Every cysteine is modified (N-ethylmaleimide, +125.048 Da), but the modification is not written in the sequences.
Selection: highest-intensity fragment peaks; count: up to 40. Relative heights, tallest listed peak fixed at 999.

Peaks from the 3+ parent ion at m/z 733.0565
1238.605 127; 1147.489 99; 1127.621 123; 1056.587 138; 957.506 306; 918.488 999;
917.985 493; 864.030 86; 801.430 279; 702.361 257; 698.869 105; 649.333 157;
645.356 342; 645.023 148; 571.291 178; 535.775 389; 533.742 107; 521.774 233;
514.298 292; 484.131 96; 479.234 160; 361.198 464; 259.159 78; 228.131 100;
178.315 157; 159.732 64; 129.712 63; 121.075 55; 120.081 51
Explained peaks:
y5 514.298
y7 702.361
y8 801.430
y10 957.506
y11 1056.587
y12 1127.621
b9^2 479.234
b10^2 535.775
b11^2 571.291
b13^2 649.333
b14^2 698.869
Rank 1: AM(ox)LGRPSNNLAVGVVGMPNVGK
Match probability: 0.90
Mods: oxidation on M2 | Mass error: -1.4 ppm | Explained intensity: 39% | Cleavages seen: 8 of 21 | Neutral mass: 2196.148 Da

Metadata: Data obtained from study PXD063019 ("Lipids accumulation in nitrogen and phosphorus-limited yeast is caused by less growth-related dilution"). The study's record names Yarrowia lipolytica and Rhodotorula toruloides. The sample: strain: IFO0880; material: cells; method: label-free data-dependent acquisition, Orbitrap Fusion Lumos. The peptides come from proteins digested with trypsin. The experiment used HCD for fragmentation.